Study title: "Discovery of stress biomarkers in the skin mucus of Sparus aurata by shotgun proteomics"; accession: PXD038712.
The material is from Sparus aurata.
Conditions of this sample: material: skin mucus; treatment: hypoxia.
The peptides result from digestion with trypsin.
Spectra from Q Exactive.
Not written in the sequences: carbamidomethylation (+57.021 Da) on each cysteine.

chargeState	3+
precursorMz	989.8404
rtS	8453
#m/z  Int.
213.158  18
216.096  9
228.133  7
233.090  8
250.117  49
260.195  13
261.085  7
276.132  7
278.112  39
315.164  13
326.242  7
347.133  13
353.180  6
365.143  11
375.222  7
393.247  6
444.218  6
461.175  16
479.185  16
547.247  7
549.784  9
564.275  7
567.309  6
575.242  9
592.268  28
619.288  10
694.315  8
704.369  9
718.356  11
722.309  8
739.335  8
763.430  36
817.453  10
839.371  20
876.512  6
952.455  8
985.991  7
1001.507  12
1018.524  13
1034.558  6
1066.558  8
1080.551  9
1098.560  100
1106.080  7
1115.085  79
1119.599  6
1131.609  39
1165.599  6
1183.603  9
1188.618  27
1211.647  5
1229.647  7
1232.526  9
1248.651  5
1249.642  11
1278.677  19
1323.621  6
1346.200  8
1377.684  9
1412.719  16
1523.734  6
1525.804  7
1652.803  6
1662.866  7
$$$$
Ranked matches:
  NYSNIFPPSATLHLSNIPPSVVEDDLK (99%)
Molecular formula: C134H207N33O43
Bonds covered: 16 of 26
From protein: Polypyrimidine tract-binding protein 1 (PTBP1, A0A671UKX6)
Location: 495-521
Fragment ions: 228.133 is internal NI | 250.117 is a2 | 260.195 is y2 | 261.085 is b2-NH3 | 278.112 is b2 | 315.164 is internal SNI | 347.133 is b3-H2O | 353.180 is internal PPSA | 365.143 is b3 | 375.222 is y3 | 444.218 is y8-NH3++ | 461.175 is b4-H2O | 479.185 is b4 | 549.784 is y10++ | 564.275 is a5 | 567.309 is internal PPSATL | 575.242 is b5-NH3 | 592.268 is b5 | 619.288 is y5 | 718.356 is y6 | 722.309 is b6-NH3 | 739.335 is b6 | 1001.507 is y9 | 1066.558 is y20++ | 1080.551 is y10-H2O | 1098.560 is y10 | 1106.080 is y21-H2O++ | 1115.085 is y21++ | 1188.618 is y22++ | 1211.647 is y11 | 1412.719 is y13 | 1525.804 is y14 | 1662.866 is y15